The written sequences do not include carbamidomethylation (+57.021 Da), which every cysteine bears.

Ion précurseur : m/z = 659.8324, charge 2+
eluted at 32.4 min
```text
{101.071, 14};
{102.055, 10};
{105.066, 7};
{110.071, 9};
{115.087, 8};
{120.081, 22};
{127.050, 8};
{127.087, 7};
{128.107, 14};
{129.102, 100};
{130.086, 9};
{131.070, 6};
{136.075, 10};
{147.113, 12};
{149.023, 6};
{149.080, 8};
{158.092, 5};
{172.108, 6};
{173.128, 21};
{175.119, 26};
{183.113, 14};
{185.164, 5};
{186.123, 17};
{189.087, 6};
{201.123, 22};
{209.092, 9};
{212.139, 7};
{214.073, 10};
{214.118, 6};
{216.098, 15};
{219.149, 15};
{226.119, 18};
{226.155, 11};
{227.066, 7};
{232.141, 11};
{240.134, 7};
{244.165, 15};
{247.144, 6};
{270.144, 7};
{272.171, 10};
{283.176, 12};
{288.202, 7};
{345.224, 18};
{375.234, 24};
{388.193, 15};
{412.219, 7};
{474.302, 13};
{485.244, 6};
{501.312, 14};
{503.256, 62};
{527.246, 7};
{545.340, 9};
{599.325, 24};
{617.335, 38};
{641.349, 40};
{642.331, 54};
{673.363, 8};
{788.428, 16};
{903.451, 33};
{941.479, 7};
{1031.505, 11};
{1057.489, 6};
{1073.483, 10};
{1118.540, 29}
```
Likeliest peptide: VTSQDENAVSLR
Chance of being right: 99%
Theoretical neutral mass: 1317.6525 Da
Precursor error: -1.7 ppm
Share of listed intensity explained: 26%
Protein: Ribosomal L1 domain-containing protein 1 (Rsl1d1, Q8BVY0)
Position in protein: 267-278
Organism: Mus musculus
Measured neutral mass: 1317.650 Da
Peptide ends: one end was not made by the enzyme
Fragment annotation: 101.071 Q immonium, 102.055 E immonium, 158.092 y1-NH3, 173.128 a2, 175.119 y1, 183.113 b2-H2O, 201.123 b2, 270.144 b3-H2O, 288.202 y2, 375.234 y3, 474.302 y4, 545.340 y5, 788.428 y7, 903.451 y8, 1031.505 y9, 1118.540 y10

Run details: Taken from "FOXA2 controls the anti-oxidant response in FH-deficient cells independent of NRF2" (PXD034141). The sample under study is from Mus musculus. Sample conditions: strain: Fh1-/- clone 1 cell line; material: cells; genotype: Fh1 knockout; time: 48 hours culture; extract: RIME immunoprecipitation, on-bead tryptic digest. Cleavage enzyme: trypsin. Instrument: Q Exactive HF (fragmentation by HCD).